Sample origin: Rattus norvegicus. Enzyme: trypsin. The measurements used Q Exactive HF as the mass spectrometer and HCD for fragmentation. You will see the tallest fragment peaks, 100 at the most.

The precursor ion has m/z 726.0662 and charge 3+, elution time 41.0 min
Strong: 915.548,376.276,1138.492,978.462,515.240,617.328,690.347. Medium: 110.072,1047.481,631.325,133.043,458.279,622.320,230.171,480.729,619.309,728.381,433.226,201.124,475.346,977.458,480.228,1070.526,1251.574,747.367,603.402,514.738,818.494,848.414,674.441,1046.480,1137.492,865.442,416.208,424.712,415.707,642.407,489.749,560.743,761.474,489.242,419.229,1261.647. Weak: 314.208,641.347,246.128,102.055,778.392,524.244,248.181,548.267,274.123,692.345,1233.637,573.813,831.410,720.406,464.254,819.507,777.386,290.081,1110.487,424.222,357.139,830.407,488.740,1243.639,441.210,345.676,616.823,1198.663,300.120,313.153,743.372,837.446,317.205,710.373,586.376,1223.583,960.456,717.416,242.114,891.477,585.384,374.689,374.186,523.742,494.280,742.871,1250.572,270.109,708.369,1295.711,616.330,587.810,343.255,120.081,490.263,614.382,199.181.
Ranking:
#1 [+229.1629]-TYFSHID[-18.0106]VSPGSAQVK[+229.1629] [75%]
#2 [+229.1629]-TYFSHIDVS[-18.0106]PGSAQVK[+229.1629] [10%]
Positional isomers that this scan does not fully resolve.
Measured neutral mass: 2175.177 Da
Peak assignments, taking the likeliest candidate: 110.072: immonium H, 120.081: immonium F, 230.171: tag ion, 242.114: internal SPG, 313.153: internal PGSA, 376.276: y1, 424.222: b5-H2O++, 433.226: b5++, 441.210: internal PGSAQ, 458.279: y7++, 475.346: y2, 494.280: b2, 586.376: y3-NH3, 587.810: b8++, 603.402: y3, 622.320: b9-H2O++, 631.325: b9++, 641.347: b3, 674.441: y4, 708.369: b11++, 710.373: b4-H2O, 728.381: b4, 742.871: b12-H2O++, 743.372: b12-H2O++ 13C, 761.474: y5, 778.392: b13-H2O++, 818.494: y6, 837.446: a5, 865.442: b5, 915.548: y7, 1198.663: y10, 1243.639: b9-H2O, 1261.647: b9